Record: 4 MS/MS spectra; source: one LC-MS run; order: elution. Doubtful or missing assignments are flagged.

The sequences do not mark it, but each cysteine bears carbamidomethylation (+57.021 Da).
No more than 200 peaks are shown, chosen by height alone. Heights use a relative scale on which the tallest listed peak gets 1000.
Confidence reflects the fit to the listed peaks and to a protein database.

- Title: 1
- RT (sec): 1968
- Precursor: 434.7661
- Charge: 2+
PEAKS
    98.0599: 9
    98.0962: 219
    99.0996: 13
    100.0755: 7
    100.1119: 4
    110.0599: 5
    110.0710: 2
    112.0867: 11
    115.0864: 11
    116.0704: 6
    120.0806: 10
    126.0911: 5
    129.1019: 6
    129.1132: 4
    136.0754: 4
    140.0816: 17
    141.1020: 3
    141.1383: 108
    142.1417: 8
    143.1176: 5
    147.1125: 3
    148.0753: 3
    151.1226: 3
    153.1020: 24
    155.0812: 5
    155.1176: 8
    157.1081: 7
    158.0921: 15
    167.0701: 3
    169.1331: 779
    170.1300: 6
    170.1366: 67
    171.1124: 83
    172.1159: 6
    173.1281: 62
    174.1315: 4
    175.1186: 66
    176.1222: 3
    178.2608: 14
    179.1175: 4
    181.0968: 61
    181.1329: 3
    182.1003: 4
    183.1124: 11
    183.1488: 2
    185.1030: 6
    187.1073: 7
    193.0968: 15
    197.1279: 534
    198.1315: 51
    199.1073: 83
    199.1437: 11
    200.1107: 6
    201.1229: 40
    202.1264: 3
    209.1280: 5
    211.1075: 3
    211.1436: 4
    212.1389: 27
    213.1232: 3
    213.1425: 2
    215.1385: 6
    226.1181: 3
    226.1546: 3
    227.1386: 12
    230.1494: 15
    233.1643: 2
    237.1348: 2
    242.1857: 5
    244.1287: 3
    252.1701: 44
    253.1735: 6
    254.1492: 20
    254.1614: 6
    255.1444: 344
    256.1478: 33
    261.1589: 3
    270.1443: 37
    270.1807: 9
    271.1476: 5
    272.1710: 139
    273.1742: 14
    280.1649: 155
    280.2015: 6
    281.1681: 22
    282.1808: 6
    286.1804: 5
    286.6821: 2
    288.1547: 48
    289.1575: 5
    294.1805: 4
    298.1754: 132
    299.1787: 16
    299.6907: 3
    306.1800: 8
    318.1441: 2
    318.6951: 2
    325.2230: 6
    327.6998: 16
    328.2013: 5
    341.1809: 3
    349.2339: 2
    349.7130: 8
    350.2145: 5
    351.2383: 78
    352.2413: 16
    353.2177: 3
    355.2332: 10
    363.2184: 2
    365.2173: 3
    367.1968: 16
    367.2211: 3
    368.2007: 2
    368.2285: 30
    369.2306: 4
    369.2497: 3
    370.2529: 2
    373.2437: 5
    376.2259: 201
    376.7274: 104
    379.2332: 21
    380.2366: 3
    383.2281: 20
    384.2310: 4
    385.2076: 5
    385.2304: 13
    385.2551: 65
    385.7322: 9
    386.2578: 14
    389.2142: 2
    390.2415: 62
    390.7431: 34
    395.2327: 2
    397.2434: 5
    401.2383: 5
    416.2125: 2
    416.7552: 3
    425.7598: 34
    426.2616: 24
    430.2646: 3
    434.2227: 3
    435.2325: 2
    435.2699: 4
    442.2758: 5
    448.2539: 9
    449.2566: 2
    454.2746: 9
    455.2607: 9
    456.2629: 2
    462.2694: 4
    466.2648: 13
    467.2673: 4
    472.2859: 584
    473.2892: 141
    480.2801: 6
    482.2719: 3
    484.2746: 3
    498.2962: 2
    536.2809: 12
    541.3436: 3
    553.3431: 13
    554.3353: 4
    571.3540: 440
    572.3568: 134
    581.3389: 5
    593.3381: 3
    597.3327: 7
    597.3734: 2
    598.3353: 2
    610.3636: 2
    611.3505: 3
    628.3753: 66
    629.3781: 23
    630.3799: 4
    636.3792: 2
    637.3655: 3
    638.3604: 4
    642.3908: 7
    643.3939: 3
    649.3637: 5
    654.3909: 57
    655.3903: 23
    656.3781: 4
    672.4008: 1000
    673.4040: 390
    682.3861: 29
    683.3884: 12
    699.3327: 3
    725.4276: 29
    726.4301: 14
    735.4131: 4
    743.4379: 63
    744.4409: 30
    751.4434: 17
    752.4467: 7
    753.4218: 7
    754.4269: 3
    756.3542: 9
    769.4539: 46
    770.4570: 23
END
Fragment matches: none
Peptide call: unknown

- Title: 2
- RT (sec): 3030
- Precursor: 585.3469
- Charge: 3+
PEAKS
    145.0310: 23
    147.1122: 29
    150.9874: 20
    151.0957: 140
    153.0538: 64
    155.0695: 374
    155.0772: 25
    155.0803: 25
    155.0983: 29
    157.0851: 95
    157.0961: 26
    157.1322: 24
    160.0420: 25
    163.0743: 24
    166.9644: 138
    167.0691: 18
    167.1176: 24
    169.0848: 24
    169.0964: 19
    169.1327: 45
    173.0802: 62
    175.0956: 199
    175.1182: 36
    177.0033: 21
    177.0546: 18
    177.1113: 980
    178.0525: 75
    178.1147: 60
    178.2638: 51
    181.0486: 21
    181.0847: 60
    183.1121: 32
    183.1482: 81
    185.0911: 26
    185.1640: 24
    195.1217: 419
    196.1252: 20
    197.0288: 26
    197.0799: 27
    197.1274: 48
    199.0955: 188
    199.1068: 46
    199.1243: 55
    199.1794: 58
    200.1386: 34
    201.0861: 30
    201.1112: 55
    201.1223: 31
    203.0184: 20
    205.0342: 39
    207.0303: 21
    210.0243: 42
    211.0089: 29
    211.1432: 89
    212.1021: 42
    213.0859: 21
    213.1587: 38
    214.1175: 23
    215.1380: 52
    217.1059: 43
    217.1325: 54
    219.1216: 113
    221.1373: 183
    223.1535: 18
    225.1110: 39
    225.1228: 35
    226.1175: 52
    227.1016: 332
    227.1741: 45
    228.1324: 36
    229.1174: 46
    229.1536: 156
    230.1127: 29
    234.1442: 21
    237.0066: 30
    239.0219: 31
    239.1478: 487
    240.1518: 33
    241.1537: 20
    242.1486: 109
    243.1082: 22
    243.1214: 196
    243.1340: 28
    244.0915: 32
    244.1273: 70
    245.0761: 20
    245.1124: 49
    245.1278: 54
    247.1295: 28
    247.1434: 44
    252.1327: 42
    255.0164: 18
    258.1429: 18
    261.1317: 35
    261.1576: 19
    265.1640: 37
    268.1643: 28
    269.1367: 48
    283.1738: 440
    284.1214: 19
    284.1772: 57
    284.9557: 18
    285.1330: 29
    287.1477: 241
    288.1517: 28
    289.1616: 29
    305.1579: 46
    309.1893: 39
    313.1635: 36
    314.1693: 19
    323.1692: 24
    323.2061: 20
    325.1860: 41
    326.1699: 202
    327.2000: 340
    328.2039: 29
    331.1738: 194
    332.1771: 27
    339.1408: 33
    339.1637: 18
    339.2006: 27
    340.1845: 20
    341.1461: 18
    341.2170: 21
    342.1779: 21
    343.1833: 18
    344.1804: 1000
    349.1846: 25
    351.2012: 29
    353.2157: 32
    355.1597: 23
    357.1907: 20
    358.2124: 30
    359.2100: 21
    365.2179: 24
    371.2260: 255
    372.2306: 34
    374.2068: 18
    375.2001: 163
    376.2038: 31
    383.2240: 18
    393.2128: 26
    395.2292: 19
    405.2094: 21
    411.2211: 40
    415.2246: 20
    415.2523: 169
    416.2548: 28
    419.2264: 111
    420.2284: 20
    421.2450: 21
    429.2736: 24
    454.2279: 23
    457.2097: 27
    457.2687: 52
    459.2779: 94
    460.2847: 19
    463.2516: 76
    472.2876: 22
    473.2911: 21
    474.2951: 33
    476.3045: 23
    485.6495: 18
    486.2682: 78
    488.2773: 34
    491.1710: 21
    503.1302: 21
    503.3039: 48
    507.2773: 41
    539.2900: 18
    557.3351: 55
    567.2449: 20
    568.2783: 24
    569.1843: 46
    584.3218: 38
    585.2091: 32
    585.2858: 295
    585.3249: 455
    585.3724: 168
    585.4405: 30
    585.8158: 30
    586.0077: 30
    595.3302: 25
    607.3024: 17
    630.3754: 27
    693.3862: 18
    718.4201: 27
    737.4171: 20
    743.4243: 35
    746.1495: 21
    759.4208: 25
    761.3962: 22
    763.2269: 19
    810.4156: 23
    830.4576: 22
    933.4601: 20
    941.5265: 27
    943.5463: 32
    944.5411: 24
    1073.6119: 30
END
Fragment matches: none
Peptide call: no reliable match

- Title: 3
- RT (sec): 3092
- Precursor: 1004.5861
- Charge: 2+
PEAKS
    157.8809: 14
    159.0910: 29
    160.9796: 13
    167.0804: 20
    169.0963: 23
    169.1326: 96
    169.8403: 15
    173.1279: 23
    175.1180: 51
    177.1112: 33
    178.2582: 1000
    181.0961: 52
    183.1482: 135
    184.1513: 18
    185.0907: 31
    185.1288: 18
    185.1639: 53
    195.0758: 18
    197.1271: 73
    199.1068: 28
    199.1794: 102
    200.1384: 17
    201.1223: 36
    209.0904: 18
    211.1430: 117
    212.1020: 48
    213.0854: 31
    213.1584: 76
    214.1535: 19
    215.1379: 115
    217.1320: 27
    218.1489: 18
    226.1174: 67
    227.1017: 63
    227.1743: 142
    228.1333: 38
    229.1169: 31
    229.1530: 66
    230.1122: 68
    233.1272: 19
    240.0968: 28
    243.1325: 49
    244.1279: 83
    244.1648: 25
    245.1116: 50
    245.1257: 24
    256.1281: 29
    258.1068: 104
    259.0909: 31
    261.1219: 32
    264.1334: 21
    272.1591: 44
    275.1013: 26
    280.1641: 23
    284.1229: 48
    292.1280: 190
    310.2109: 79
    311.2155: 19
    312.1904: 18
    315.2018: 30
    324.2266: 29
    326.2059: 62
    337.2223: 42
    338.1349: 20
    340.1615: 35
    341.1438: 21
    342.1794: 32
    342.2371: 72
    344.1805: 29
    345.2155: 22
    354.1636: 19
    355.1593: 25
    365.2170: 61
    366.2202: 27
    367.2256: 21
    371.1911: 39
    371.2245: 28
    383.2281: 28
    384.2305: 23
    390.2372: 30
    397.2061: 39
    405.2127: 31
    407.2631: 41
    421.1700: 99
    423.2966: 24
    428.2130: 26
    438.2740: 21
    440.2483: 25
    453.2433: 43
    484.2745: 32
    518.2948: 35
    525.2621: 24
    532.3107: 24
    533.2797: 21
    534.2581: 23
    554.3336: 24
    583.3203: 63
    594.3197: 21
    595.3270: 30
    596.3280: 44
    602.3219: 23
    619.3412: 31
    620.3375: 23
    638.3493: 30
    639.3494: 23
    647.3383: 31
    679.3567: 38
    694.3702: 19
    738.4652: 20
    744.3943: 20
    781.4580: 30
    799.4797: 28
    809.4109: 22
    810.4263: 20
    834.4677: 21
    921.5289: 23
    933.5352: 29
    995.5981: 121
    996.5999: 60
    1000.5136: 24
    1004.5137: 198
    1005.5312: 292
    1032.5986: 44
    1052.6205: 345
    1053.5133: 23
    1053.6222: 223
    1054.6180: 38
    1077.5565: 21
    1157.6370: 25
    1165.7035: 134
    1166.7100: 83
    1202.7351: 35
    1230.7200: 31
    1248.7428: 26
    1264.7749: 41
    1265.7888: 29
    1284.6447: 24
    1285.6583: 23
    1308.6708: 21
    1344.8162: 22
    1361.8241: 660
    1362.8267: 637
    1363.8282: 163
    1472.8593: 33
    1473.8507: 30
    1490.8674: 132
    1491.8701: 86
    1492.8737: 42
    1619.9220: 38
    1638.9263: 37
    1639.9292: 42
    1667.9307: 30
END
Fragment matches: none
Peptide call: unknown

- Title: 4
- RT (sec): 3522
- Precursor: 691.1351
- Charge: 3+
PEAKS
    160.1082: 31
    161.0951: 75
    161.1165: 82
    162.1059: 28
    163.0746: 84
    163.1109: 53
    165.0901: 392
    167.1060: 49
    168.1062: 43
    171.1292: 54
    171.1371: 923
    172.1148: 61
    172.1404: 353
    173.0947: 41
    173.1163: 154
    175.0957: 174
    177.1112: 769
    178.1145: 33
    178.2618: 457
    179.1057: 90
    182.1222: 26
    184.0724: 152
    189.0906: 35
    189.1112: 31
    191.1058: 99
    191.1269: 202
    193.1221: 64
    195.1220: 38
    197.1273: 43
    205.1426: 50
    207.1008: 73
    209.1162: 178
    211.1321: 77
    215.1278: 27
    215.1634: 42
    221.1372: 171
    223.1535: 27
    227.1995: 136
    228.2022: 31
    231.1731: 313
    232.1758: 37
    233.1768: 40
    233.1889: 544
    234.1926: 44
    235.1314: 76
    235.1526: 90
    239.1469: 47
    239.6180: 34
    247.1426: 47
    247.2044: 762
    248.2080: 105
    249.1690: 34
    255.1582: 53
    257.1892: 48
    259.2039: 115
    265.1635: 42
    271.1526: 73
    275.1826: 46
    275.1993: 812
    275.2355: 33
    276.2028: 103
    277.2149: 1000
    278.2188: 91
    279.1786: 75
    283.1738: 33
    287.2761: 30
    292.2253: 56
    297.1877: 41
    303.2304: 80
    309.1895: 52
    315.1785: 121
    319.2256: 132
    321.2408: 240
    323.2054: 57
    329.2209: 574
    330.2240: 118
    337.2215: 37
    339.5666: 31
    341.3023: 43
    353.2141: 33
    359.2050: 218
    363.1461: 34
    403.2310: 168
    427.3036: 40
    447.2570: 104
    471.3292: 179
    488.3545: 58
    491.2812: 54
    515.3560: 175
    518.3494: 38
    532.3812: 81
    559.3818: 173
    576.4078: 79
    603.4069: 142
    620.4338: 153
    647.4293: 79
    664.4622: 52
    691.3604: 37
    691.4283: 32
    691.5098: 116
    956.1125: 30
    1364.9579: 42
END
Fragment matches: none
Peptide call: no reliable match

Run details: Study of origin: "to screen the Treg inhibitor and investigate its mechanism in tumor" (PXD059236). Sample from Homo sapiens. The study repurposes the cardiac glycoside Lanatoside C (Lac) as an inhibitor of the FOXP3/RUNX1 complex in regulatory T cells. Lac causes proteasomal degradation of RUNX1. To find the E3 ligase responsible, HEK293T cells expressing tagged RUNX1 were treated with MG132 and Lac, and RUNX1 immunoprecipitates (with IgG control) were analysed by IP-MS in three biological replicates. Sample details: strain: HEK293T expressing RUNX1-Clu-Myc; genotype: overexpression of RUNX1-Clu-Myc; treatment: MG132 then Lanatoside C; dose: MG132 5 µM; time: MG132 1 h, then Lanatoside C 6 h. enzyme=trypsin. Instrument and fragmentation method: Orbitrap Fusion Lumos, HCD.